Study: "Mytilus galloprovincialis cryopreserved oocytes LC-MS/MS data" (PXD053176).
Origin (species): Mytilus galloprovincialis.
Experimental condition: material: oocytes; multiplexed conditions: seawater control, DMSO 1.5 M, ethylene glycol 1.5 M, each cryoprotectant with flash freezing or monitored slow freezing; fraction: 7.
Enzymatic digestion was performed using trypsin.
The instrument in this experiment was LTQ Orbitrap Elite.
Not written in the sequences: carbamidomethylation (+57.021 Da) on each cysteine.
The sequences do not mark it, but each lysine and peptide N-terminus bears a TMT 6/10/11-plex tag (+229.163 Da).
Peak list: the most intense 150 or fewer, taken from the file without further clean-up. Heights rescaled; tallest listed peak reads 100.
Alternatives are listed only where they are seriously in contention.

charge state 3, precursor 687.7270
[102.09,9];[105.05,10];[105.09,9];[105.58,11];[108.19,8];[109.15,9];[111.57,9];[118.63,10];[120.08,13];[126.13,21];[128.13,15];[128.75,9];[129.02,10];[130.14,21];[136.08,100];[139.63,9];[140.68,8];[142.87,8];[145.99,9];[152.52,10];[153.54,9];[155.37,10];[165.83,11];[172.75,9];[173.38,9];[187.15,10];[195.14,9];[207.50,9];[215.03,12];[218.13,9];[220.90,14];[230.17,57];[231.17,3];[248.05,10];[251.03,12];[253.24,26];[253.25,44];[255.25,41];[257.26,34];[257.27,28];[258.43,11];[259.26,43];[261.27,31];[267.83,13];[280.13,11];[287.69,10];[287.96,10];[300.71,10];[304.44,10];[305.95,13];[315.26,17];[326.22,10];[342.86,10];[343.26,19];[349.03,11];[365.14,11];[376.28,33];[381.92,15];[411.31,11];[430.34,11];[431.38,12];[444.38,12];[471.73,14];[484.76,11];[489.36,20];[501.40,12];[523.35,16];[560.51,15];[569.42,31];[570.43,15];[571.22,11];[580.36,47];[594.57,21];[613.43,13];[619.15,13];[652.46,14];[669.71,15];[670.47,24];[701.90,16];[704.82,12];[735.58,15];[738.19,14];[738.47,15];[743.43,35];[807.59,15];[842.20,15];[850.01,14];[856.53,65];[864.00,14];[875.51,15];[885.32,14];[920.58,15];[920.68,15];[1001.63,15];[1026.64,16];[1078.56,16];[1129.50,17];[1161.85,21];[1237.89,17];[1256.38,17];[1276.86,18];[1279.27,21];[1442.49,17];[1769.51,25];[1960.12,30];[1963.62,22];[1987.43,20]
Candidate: ILLTADLGYEYGFK (0.99)
Formula: C93[13C]8H155N17[15N]2O26; Monoisotopic mass: 2060.1600 Da; Mass error: -0.4 ppm; Intensity explained: 30%; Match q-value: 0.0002; Observed mass: 2060.159 Da; Order not fixed by the main ion series: A5-D6, L7-G8, Y9-E10
Assignments: y1 = 376.28 | y2 = 523.35 | y3 = 580.36 | y4 = 743.43 | b1 = 343.26 | b3 = 569.42 | b4 = 670.47 | b6 = 856.53 | b8 = 1026.64 | b4-H2O = 652.46 | a1 = 315.26 | imm(F) = 120.08 | imm(Y) = 136.08 | tag ion = 230.17 | reporter ion = 126.13 | reporter ion = 128.13 | reporter ion = 130.14 | tag ion M+1 = 231.17 | b3 M+1 = 570.43